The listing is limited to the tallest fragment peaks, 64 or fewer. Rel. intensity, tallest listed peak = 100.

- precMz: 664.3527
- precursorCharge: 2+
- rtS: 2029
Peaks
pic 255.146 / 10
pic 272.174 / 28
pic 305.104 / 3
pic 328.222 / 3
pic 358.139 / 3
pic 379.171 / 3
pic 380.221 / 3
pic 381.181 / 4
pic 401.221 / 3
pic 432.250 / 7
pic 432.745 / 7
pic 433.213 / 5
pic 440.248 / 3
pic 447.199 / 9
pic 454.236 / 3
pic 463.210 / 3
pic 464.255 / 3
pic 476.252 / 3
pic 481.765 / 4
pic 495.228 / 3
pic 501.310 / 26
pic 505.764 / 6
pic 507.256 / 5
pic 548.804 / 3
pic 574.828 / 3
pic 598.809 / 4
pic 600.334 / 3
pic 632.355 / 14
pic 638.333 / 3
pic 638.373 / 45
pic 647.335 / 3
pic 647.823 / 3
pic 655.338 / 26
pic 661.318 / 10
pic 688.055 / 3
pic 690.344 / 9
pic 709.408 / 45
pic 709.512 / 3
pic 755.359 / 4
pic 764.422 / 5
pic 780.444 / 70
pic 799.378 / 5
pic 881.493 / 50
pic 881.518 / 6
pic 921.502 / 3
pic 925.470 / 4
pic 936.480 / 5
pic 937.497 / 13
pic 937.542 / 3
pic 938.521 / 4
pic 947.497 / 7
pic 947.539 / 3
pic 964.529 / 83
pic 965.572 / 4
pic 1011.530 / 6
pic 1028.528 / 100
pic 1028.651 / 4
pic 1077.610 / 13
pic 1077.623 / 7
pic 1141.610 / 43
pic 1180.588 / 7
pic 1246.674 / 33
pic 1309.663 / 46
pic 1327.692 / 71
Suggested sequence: WIM[Oxidation]TAAHNLVR
Conf.: 99%
Elemental formula: C59H94N18O15S
Precursor error: +3.1 ppm
Intensity explained: 66%
Bond coverage: 7 of 10
Measured neutral mass: 1326.691 Da
Order not shown by the fragments: N8-R11
Ion assignments:
* 501.31 = y4
* 638.37 = y5
* 709.41 = y6
* 780.44 = y7
* 881.49 = y8
* 1028.53 = y9
* 1141.61 = y10
* 964.53 = y9-CH4SO
* 505.76 = y9-H2O^2+
* 1077.61 = y10-CH4SO
* 272.17 = a2
* 655.34 = p-H2O^2+
* 1327.69 = p
* 433.21 = IM[Oxidation]TA internal

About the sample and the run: The digest was prepared with trypsin. The spectra were recorded on timsTOF Pro.